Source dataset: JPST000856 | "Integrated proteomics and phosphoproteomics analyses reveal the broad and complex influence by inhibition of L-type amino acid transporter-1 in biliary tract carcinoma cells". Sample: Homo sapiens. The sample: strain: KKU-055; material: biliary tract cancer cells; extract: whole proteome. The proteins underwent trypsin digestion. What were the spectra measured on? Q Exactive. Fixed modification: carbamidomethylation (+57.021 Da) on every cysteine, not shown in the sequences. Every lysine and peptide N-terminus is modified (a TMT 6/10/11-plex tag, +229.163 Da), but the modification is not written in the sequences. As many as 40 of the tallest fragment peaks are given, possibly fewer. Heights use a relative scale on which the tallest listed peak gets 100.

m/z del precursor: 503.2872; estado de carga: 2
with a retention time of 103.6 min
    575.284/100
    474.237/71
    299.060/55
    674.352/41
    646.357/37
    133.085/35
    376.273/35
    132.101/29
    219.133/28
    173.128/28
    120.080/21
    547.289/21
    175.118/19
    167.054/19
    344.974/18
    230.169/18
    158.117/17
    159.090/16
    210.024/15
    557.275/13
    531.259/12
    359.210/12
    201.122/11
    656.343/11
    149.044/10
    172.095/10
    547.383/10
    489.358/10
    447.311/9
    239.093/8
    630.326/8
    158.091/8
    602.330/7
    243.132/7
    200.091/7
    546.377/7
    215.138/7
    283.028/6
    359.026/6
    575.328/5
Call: EDTVISI - 95%
Modified residues: only the fixed ones | Monoisotopic mass: 1004.5593 Da | Precursor mass error: +0.6 ppm | Bond coverage: 6 of 6 | Residues whose order the peaks leave open: none
Peaks accounted for: y1 (132.101), y2-H2O (201.122), y2 (219.133), tag ion (230.169), b1 (359.210), b2 (474.237), a3 (547.289), b3-H2O (557.275), b3 (575.284), a4 (646.357), b4-H2O (656.343), b4 (674.352)